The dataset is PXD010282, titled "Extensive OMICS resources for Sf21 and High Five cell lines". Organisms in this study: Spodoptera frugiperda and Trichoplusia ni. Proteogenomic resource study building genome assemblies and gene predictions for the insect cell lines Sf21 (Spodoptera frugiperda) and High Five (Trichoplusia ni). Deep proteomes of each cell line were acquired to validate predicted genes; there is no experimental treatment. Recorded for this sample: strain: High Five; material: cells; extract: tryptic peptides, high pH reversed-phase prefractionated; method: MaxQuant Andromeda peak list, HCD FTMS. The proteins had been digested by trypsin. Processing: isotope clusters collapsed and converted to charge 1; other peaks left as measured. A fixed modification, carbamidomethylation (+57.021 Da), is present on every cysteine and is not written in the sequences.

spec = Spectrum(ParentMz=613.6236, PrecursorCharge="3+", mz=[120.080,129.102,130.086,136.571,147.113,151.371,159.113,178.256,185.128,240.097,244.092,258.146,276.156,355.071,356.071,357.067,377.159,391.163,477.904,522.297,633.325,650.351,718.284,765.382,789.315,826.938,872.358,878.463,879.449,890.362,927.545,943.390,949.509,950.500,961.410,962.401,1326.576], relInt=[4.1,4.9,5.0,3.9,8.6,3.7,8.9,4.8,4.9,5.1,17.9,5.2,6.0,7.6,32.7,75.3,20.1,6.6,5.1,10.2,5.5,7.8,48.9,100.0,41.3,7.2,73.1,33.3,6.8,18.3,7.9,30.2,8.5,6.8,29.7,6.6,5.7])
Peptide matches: {"[Gln->pyro-Glu]-QQHPEDATAIDQFVEK": "99%"}
Molecular formula: C80H119N21O29; Precursor mass error: +0.4 ppm; Intensity explained: 73%; Bonds covered: 11 of 15; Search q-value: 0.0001; Protein: Zinc finger protein ZPR1-like (LOC113507437, A0A7E5WYZ7); Residues: 140-155; Order taken from the database: Q1-Q2, P4-D6, F13-V14
Explained peaks: 120.080 = imm(F), 129.102 = y1-H2O, 130.086 = y1-NH3, 147.113 = y1, 185.128 = internal-AI, 240.097 = b2, 244.092 = internal-DQ, 258.146 = y2-H2O, 276.156 = y2, 377.159 = b3, 391.163 = internal-DQF, 522.297 = y4, 633.325 = y5-NH3, 650.351 = y5, 718.284 = b6, 765.382 = y6, 789.315 = b7, 872.358 = b8-H2O, 878.463 = y7, 890.362 = b8, 943.390 = b9-H2O, 949.509 = y8, 961.410 = b9